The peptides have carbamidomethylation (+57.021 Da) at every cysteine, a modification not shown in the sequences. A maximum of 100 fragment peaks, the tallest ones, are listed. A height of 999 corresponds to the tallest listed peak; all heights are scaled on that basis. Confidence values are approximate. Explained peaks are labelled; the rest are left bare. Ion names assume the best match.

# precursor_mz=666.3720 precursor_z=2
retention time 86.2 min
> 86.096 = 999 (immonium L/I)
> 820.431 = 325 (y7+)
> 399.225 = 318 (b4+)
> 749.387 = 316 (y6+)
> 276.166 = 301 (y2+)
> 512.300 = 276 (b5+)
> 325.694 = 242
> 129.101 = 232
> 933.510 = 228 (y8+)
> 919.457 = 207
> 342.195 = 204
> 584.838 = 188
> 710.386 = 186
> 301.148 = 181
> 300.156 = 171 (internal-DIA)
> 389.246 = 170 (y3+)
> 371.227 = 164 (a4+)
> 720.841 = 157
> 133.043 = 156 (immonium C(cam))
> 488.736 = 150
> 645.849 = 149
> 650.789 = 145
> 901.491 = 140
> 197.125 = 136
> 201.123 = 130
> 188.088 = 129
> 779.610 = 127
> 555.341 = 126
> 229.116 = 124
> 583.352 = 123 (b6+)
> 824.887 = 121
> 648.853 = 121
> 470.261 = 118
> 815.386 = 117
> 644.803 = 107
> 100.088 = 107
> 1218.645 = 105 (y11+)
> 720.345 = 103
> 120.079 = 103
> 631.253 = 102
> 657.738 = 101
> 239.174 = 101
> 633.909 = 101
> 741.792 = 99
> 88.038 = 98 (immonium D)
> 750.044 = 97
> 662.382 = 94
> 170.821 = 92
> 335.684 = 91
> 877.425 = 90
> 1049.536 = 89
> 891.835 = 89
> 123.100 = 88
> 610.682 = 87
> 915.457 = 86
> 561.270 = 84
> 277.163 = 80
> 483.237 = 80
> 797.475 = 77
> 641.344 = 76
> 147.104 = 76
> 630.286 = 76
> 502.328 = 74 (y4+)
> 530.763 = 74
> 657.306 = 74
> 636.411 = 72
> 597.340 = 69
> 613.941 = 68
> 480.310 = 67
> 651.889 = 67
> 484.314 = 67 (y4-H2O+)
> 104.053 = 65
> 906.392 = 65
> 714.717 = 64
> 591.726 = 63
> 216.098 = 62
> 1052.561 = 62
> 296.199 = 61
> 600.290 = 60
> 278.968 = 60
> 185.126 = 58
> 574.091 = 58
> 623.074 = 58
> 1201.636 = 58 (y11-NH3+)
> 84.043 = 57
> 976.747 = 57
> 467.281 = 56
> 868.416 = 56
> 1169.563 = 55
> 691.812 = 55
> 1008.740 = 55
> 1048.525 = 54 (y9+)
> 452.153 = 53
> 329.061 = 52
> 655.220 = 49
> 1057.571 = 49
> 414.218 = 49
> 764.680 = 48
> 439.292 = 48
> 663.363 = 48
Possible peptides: {"LGLDIASCILTR": "very high"}
Modifications: only the fixed ones
Elemental formula: C57H102N16O18S
Matched intensity: 34%
Protein match: NADH-cytochrome b5 reductase (L484_005844, W9QFK6)
Order taken from the database: G2-L3, S7-C8, T11-R12

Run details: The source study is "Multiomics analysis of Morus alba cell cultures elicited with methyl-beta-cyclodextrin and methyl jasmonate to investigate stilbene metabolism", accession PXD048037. In terms of species, the sample is from Morus alba. The sample: material: suspension culture cells; extract: total protein, phenol extraction, tryptic digest. Cleaved with trypsin. Acquisition: CID on 6550 iFunnel Q-TOF LC/MS.